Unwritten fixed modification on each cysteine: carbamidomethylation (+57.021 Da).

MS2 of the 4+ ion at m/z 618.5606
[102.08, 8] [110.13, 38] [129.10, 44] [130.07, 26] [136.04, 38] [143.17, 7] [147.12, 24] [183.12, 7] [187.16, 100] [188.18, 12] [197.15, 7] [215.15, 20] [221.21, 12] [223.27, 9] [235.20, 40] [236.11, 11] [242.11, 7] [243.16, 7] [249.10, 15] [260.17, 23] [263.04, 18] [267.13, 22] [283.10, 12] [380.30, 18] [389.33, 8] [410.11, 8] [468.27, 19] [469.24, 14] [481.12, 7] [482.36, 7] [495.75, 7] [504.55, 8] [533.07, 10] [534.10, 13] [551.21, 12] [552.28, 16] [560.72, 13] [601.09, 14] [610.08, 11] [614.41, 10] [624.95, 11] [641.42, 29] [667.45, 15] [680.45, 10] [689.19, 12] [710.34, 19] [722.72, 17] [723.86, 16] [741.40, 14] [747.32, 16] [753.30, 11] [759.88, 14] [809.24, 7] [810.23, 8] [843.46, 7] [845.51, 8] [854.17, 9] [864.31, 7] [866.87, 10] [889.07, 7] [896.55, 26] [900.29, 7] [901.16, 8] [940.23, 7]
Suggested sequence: TIEHLTCVNHQLESEKYELK (confidence 99%)
Modified residues: only the fixed ones
Elemental formula: C107H171N29O36S
Intensity explained: 46%
Bonds covered: 11 of 19
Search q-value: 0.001
Observed mass: 2470.213 Da
Residues the ladder does not order: T1-I2, L5-T6, C7-V8, N9-Q11, L12-E15
Assignments:
| m/z | ion |
|---|---|
| 110.13 | immonium H |
| 129.10 | y1-18 |
| 136.04 | immonium Y |
| 147.12 | y1 |
| 187.16 | a2 |
| 197.15 | b2-18 |
| 215.15 | b2 |
| 242.11 | y2-18 |
| 260.17 | y2 |
| 389.33 | y3 |
| 481.12 | b4 |
| 552.28 | y4 |
| 614.41 | precursor-18^4+ |
| 624.95 | y10-18^2+ |
| 667.45 | b11^2+ |
| 680.45 | y5 |
| 710.34 | y17^3+ |
| 753.30 | y18^3+ |
| 759.88 | y12^2+ |
| 889.07 | y14^2+ |
| 896.55 | y7 or b15^2+ |

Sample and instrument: The protease here was trypsin. Run on Orbitrap Fusion Lumos. Low-resolution MS/MS; allow 0.5 m/z on fragment masses.